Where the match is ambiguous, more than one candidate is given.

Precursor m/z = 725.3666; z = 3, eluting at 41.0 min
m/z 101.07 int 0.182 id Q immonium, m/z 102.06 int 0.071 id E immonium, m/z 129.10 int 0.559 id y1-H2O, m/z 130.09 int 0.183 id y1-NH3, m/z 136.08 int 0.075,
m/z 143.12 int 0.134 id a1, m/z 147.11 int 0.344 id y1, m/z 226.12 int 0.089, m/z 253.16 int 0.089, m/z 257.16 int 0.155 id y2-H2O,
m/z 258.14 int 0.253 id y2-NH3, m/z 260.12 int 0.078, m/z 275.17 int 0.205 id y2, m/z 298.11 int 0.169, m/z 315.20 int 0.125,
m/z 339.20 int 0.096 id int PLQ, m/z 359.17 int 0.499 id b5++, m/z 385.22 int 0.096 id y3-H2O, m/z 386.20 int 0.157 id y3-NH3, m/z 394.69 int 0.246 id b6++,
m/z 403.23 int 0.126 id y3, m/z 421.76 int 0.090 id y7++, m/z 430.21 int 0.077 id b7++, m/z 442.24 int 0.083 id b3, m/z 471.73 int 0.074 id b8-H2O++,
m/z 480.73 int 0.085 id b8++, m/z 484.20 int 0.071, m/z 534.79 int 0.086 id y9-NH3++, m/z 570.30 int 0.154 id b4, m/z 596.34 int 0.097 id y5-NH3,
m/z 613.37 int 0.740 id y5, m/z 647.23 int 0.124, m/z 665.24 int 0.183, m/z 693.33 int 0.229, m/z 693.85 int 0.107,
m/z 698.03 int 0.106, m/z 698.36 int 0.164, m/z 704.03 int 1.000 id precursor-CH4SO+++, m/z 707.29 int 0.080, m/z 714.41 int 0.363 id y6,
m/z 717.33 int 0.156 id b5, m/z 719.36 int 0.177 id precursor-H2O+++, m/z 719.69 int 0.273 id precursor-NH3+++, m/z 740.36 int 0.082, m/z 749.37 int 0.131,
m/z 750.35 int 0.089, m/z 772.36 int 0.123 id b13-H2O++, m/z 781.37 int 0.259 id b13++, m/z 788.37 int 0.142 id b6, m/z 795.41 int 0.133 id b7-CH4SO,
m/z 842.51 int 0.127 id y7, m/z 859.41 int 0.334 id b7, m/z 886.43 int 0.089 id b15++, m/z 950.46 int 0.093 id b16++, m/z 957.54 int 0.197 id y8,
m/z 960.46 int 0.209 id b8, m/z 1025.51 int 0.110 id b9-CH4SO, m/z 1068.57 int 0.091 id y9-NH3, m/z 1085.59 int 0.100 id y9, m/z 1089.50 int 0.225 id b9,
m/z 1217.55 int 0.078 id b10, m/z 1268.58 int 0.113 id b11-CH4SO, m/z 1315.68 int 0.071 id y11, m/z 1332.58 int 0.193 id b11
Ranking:
1) [+57.0215]-IRDQM[+15.9949]AATEQDKTPLQQK: tentative
2) IRD[+57.0215]QM[+15.9949]AATEQDKTPLQQK: speculative
Positional isomers that this scan does not fully resolve.

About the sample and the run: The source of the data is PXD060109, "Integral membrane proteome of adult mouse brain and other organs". The sample was prepared from Mus musculus. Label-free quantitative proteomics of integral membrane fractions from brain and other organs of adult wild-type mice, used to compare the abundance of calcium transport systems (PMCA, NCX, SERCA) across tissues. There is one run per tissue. Recorded for this sample: genotype: wild type; material: skeletal muscle; extract: integral membrane fraction (carbonate-extracted); time: adult. Protein cleavage by trypsin.